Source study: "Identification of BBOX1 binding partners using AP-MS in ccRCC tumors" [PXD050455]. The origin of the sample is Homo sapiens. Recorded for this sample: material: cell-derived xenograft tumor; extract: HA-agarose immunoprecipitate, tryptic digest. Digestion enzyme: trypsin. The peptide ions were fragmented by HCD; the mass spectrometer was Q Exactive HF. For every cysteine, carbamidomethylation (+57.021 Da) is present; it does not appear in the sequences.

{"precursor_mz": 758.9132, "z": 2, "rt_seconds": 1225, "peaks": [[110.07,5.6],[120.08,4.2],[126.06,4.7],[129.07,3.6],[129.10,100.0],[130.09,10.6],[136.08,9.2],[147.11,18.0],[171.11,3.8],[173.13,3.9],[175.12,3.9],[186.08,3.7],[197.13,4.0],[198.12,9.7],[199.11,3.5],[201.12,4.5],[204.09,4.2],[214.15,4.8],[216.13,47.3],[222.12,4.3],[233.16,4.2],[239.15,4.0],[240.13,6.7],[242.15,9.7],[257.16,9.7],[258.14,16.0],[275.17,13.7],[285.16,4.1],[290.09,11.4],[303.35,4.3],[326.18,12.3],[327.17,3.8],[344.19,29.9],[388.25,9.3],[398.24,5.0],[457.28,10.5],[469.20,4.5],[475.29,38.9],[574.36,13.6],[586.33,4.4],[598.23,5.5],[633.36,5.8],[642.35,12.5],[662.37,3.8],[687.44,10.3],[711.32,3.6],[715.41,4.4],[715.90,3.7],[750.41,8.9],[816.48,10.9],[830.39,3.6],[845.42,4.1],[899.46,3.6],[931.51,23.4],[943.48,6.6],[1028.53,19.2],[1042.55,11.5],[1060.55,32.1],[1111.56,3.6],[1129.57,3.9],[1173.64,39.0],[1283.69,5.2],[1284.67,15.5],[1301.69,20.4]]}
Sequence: SKQLEDELVSLQK (prob. 99%)
Elemental formula: C65H113N17O24
Precursor error: -1.7 ppm
Intensity explained: 79%
Cleavages seen: 11 of 12
Source protein: Tropomyosin alpha-1 chain (TPM1, P09493)
Observed mass: 1515.812 Da
Stretches of unproven order: S1-K2
Ions assigned: 129.10 [y(1)-H2O], 216.13 [b(2)], 1173.64 [y(10)], 475.29 [y(4)], 1060.55 [y(9)], 344.19 [b(3)], 931.51 [y(8)], 1301.69 [y(11)], 147.11 [y(1)], 258.14 [y(2)-NH3], 1284.67 [y(11)-NH3], 275.17 [y(2)], 574.36 [y(5)], 642.35 [y(11)-H2O²⁺], 326.18 [b(3)-H2O], 1042.55 [b(9)], 816.48 [y(7)], 130.09 [y(1)-NH3], 457.28 [b(4)], 687.44 [y(6)], 242.15 [internal QL], 198.12 [b(2)-H2O], 257.16 [y(2)-H2O], 388.25 [y(3)], 750.41 [precursor-NH3²⁺], 943.48 [b(8)], 1283.69 [y(11)-H2O], 214.15 [internal QL-CO], 201.12 [internal SL], 173.13 [internal SL-CO], 1129.57 [b(10)], 327.17 [b(3)-NH3], 830.39 [b(7)], 1111.56 [b(10)-H2O], 199.11 [b(2)-NH3]